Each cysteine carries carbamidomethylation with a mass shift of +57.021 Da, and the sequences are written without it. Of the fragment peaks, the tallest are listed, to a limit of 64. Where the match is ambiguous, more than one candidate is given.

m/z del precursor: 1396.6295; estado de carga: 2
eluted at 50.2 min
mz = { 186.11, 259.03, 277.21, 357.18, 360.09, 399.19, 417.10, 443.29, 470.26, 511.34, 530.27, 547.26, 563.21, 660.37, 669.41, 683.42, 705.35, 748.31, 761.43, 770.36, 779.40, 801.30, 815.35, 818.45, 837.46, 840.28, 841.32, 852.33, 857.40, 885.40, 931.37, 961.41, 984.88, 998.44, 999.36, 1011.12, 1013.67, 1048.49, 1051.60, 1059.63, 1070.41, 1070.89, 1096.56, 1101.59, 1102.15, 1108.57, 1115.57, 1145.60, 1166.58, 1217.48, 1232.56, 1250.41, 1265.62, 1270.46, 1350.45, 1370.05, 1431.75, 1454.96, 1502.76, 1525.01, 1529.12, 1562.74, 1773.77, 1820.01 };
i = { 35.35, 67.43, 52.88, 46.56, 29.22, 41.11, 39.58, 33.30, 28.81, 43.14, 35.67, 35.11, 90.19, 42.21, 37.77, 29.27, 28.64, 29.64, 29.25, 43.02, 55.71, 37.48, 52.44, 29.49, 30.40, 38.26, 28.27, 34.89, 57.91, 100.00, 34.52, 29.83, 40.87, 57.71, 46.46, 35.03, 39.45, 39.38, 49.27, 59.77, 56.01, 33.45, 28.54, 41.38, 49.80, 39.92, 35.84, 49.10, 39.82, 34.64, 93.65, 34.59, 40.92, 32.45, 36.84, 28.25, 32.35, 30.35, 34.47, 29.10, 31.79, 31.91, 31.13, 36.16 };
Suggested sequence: LQSLFDESQGYYESFLDTNNMYK
Match confidence: 0.90
Monoisotopic mass: 2791.2323 Da
Error: +4.3 ppm
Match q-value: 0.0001
Protein: Zinc-ribbon domain-containing protein (Nmar_0212, A9A2Y0)
Residues: 16-38
Species: Nitrosopumilus maritimus
Precursor neutral mass: 2791.244 Da
Residues whose order the peaks leave open: L1-Q9, G10-Y12, N19-K23
Peaks accounted for:
669.41 → y5
770.36 → y6 +T
885.40 → y7 +D
998.44 → y8 +L
1145.60 → y9 +F
1232.56 → y10 +S
1048.49 → b9
1431.75 → b12 +GYY
815.35 → b7-H2O
999.36 → y8 M+1

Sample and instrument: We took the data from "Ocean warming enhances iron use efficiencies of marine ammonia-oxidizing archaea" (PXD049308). Species of origin: Nitrosopumilus maritimus SCM1. Conditions of this sample: strain: SCM1; material: whole cells; medium: trace metal clean medium with 1 mM ammonia. Proteins were proteolysed with trypsin. Which instrument? Orbitrap Fusion. Fragment masses are of low resolution, good to about 0.5 m/z.